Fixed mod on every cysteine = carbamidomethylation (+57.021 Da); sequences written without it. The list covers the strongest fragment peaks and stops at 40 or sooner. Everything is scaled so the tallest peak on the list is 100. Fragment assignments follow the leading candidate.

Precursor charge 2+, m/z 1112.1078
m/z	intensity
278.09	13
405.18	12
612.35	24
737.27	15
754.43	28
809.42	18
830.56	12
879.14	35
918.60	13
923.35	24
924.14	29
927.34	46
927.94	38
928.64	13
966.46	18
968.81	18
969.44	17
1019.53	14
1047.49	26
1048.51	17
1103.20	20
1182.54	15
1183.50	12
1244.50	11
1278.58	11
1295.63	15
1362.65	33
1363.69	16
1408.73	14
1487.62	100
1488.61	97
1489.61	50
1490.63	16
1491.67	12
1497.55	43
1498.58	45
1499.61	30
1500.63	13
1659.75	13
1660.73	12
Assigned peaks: none
Top candidate: unknown

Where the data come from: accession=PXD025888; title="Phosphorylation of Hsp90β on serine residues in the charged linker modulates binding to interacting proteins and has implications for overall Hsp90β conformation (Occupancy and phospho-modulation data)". The sample was obtained from Homo sapiens. The measurements were made on Orbitrap Fusion. Fragments were measured at unit resolution, so match them within 0.5 m/z.